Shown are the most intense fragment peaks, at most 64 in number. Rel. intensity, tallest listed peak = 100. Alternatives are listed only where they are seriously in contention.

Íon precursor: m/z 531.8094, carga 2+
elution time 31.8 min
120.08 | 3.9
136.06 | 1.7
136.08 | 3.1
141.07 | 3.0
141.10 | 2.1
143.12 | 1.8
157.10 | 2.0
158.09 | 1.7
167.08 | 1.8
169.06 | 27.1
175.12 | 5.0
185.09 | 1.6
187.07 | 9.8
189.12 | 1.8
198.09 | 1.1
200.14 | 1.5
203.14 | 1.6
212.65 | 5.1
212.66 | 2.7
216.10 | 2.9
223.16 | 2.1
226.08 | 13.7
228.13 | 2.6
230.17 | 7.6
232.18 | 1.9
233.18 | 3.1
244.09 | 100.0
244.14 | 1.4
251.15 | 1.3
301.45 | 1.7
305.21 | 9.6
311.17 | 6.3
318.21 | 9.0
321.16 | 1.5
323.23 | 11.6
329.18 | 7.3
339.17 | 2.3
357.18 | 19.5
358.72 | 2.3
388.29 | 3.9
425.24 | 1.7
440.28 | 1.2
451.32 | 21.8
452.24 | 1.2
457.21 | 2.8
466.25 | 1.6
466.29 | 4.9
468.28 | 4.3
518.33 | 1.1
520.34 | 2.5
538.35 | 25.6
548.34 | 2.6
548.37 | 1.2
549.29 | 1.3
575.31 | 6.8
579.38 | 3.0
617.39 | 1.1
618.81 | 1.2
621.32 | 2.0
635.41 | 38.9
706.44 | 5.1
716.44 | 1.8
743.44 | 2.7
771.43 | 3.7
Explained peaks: {"y1 +K[TMTpro]": 451.32, "y2 +S": 538.35, "y3 +P": 635.41, "y4 +A": 706.44, "b2 +[Acetyl]-SG": 187.07, "b3 +G": 244.09, "b4 +L": 357.18, "y2-H2O": 520.34, "y3-H2O": 617.39, "b2-H2O": 169.06, "b3-H2O": 226.08, "b4-H2O": 339.17, "a3": 216.10, "a4": 329.18, "int. PS-CO": 157.10, "int. PS-H2O": 167.08, "int. PS": 185.09, "int. GGL": 228.13, "whole tag": 305.21}
Suggested sequence: [Acetyl]-SGGLAPSK[TMTpro]
Assignment confidence: 0.99
Other contenders: nothing close
PTMs: acetylation on the N-terminus and a TMTpro tag on K8
Formula: C40[13C]7H80N10[15N]2O15
Intensity explained: 69%
Protein: Zinc finger CCHC-type and RNA-binding motif-containing protein 1 (Zcrb1, Q9CZ96)
Residues: 2-9
Taxon: Mus musculus
Observed mass: 1061.604 Da

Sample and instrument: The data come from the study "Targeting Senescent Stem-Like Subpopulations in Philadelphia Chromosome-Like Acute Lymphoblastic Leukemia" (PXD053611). Organism of origin: Mus musculus. Experimental condition: run type: fraction series; material: leukemia cells from xenograft; health: CRLF2-rearranged Ph-like B-cell acute lymphoblastic leukemia; treatment: ruxolitinib in vivo; extract: TiO2 phosphopeptide enrichment; mixed channels: ruxolitinib 0, 3, 7, 28, 56 days in two xenograft models; fraction: 12. Enzyme: trypsin. Instrument: Q Exactive HF; fragmentation: HCD.